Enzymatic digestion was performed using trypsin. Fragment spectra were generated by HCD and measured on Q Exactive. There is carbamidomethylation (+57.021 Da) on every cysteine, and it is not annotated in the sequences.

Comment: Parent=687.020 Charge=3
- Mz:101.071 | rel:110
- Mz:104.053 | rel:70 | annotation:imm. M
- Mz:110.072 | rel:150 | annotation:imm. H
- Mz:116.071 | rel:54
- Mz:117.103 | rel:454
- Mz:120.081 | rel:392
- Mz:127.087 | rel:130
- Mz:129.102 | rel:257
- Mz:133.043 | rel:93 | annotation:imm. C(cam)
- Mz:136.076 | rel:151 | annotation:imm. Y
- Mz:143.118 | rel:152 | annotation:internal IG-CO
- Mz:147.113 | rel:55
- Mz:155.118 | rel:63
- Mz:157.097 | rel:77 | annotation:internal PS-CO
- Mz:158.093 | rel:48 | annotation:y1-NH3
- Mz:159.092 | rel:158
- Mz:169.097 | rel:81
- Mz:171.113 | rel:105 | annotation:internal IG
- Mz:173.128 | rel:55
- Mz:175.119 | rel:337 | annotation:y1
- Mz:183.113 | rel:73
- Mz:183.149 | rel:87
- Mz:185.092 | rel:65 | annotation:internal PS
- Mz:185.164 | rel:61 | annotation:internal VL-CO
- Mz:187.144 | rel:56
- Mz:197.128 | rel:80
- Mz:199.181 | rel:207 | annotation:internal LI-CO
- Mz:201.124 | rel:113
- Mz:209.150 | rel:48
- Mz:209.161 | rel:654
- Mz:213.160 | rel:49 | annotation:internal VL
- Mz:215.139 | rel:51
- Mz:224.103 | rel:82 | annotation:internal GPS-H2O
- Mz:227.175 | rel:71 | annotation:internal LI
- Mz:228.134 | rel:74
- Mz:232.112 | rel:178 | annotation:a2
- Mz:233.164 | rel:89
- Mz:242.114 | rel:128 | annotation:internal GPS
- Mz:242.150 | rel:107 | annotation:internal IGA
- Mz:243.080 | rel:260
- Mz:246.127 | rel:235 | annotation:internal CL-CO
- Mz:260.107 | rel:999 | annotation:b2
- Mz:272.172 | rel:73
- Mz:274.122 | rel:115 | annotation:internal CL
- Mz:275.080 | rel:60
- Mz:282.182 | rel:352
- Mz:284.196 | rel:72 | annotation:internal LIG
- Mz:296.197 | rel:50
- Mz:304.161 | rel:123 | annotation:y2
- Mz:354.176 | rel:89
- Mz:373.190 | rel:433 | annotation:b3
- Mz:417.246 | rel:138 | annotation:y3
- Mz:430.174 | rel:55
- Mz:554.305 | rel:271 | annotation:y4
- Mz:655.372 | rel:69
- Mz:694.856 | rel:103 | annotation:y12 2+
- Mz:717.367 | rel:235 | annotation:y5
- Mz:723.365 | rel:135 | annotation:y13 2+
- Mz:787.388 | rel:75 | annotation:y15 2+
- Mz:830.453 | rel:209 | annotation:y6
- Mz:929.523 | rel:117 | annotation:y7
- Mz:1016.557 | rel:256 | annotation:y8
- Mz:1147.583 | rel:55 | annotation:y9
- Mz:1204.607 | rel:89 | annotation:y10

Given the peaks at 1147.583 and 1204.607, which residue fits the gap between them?
Between the peaks lies a gap of 57.024, matching glycine (G), for which the residue mass is 57.021.

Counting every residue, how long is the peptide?
Number of residues: 19.

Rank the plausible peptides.
#1 VCLIGAGPSGMSVLYHLER (secure)

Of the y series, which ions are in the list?
y1, y2, y3, y4, y5, y6, y7, y8, y9, y10, y12, y13 and y15.

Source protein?
Flavin-containing monooxygenase (A0A1I8GTI7), residues 382 to 400; the same sequence is also encoded elsewhere (other genes: 3).

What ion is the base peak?
Peak m/z 260.107 -> b2: the first 2 residues (VC), charge 1+.

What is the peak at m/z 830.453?
Ion y6 is the peak at m/z 830.453: the last 6 residues (LYHLER), charge 1+.